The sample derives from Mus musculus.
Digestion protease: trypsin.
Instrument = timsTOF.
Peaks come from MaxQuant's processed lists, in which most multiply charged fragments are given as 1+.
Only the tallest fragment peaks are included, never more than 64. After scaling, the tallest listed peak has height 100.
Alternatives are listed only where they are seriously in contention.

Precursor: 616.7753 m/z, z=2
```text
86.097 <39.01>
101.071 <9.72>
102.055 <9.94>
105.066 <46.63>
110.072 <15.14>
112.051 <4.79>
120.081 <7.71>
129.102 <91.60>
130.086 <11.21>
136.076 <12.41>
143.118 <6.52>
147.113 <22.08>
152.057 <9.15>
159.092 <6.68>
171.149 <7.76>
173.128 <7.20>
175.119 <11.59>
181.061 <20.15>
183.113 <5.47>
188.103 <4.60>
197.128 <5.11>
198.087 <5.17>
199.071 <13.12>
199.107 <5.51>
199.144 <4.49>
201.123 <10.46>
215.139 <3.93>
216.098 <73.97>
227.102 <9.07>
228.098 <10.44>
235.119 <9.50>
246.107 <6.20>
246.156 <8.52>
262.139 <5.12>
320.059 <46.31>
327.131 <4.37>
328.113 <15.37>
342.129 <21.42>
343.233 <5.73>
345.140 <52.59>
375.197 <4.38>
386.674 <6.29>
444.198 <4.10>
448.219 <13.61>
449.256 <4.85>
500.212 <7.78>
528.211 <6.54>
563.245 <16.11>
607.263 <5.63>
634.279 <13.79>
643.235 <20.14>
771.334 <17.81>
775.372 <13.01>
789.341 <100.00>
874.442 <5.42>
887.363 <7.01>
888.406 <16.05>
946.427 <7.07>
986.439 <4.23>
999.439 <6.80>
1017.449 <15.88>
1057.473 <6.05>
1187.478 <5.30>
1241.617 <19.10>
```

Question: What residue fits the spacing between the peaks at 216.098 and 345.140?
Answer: The spacing of 129.042 matches glutamate (E), whose residue mass is 129.043.

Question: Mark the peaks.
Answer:
mz,ion
147.113,y1 +K
262.139,y2 +D
448.219,y3 +W
563.245,y4 +D
789.341,y6 +PE
888.406,y7 +V
1017.449,y8 +E
216.098,b2 +SQ
345.140,b3 +E
129.102,y1-H2O
130.086,y1-NH3
771.334,y6-H2O
999.439,y8-H2O
198.087,b2-H2O
199.071,b2-NH3
327.131,b3-H2O
328.113,b3-NH3
188.103,a2
197.128,internal-VP
199.107,internal-PE-CO
227.102,internal-PE
342.129,internal-PED
528.211,internal-PEDW
643.235,internal-PEDWD
101.071,imm. Q
102.055,imm. E
159.092,imm. W

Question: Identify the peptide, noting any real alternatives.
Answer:
* SQEVPEDWDK [99%]

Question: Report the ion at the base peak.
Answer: Peak m/z 789.341 -> y6: the last 6 residues (PEDWDK), charge 1+.

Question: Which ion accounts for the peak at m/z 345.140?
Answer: The annotation at m/z 345.140 is b3, which stands for the first 3 residues (SQE), charge 1+.